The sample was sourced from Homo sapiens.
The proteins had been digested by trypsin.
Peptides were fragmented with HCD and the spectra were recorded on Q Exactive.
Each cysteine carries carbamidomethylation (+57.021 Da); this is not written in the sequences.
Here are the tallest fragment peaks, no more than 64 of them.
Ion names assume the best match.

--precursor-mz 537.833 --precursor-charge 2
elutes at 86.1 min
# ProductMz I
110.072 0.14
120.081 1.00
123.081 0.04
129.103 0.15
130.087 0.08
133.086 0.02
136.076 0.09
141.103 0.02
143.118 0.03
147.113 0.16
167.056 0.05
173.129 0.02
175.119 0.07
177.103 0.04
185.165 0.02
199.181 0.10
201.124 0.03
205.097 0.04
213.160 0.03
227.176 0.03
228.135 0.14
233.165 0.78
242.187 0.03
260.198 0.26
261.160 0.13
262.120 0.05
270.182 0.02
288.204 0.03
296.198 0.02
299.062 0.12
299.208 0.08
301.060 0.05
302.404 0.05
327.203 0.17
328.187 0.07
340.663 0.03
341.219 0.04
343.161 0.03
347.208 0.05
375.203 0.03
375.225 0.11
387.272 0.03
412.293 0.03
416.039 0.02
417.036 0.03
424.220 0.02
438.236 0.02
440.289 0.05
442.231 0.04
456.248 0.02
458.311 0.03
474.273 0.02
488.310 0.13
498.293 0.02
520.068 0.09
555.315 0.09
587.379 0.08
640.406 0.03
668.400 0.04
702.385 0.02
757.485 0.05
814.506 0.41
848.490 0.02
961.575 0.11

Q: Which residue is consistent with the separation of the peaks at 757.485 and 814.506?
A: For a gap of 57.021, the match is glycine (G), with residue mass 57.021.

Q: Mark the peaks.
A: [(147.113, "y1 +K"), (260.198, "y2 +I"), (375.225, "y3 +D"), (488.310, "y4 +L"), (587.379, "y5 +V"), (757.485, "y7 +GL"), (814.506, "y8 +G"), (961.575, "y9 +F"), (261.160, "b2 +LF"), (375.203, "b4 +GG"), (129.103, "y1-H2O"), (130.087, "y1-NH3"), (242.187, "y2-H2O"), (233.165, "a2"), (347.208, "a4"), (177.103, "int FG-CO"), (185.165, "int LV-CO"), (205.097, "int FG"), (213.160, "int LV"), (228.135, "int GGL"), (262.120, "int FGG"), (270.182, "int GLV"), (327.203, "int GGLV"), (328.187, "int VLD"), (120.081, "F immonium")]

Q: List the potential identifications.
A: LFGGLVLDIK (confident, 99%)

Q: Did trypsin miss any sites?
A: The peptide contains none.